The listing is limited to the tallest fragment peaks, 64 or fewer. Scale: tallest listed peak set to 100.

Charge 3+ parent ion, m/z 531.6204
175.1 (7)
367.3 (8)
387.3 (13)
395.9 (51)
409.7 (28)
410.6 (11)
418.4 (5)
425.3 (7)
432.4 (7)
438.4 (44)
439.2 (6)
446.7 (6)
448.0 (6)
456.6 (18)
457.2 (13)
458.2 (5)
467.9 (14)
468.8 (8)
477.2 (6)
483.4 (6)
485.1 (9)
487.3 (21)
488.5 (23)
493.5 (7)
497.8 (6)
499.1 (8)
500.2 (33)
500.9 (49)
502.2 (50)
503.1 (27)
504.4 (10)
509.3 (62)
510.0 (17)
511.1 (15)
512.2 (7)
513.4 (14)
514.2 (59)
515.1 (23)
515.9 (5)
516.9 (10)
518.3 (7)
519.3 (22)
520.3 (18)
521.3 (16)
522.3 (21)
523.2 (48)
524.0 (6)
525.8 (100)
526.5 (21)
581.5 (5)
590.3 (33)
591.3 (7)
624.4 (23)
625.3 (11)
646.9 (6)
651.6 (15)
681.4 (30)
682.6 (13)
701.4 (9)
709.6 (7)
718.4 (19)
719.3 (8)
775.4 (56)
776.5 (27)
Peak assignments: 525.8 precursor-H2O+++ | 775.4 y8 | 502.2 b8++ | 438.4 b7++ | 590.3 y6 | 681.4 b5 | 409.7 b6++ or y13+++ | 776.5 y8 isotope | 624.4 b4 | 519.3 y5 | 718.4 y7 | 456.6 y9++ | 625.3 b4 isotope | 485.1 y10++ | 719.3 y7 isotope | 367.3 b1 | 175.1 y1 | 591.3 y6 isotope | 432.4 y4 | 581.5 b10++
Matches:
1. [TMT6plex]-HSGIGHGQASSAVR (0.99)
Modified residues: a TMT 6/10/11-plex tag on the N-terminus | Precursor error: +0.7 ppm | Share of listed intensity explained: 41% | Backbone bonds with an ion: 9 of 13 | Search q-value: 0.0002 | Protein's organism: Homo sapiens | Neutral mass: 1591.839 Da | Order not shown by the fragments: S2-I4, S11-V13

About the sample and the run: Sample origin: Homo sapiens. Proteins were cut into peptides with trypsin. Note that the data were acquired on Orbitrap Fusion with CID fragmentation. MS2 resolution: low (0.5 m/z tolerance).